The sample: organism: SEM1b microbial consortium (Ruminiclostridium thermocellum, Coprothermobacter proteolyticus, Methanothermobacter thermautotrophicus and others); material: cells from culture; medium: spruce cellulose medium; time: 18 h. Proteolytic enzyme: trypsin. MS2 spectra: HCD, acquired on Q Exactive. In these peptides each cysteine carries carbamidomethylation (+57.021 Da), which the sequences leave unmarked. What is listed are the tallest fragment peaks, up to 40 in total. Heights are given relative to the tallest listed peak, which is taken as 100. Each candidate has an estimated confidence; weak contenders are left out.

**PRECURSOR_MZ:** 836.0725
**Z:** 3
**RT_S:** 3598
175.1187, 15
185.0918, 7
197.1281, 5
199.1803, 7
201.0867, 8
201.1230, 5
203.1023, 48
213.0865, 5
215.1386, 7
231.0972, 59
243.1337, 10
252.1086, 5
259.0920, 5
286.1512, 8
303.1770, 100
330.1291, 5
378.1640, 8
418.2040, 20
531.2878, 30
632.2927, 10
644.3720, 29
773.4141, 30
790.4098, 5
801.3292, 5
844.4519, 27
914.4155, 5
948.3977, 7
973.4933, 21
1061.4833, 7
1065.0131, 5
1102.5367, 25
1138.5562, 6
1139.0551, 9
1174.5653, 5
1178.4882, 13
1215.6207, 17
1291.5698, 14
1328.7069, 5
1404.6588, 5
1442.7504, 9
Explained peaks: 175.12 -> y1 +R, 303.18 -> y2 +Q, 418.20 -> y3 +D, 531.29 -> y4 +I, 644.37 -> y5 +I, 773.41 -> y6 +E, 844.45 -> y7 +A, 973.49 -> y8 +E, 1102.54 -> y9 +E, 1215.62 -> y10 +L, 1328.71 -> y11 +I, 1442.75 -> y12 +N, 790.41 -> y13++ +H, 1065.01 -> y17++, 1138.56 -> y18++ +F, 231.10 -> b2 +TE, 378.16 -> b3 +F, 1178.49 -> b9, 1291.57 -> b10 +I, 1404.66 -> b11 +L, 286.15 -> y2-NH3, 213.09 -> b2-H2O, 203.10 -> a2, 201.09 -> int(EA), 215.14 -> int(LE-CO), 243.13 -> int(LE), 252.11 -> int(HN), 259.09 -> int(EE), 330.13 -> int(EEA), 1139.06 -> y18++ M+1
Proposed sequence: TEFSEWFHNILEEAEIIDQR, probability 0.90
Modifications: none
Molecular formula: C113H164N28O37
Theoretical neutral mass: 2505.1812 Da
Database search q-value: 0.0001
Protein: Proline--tRNA ligase (proS, O26708)
Position in protein: 18-37
Species: Methanothermobacter thermautotrophicus
Precursor neutral mass: 2505.196 Da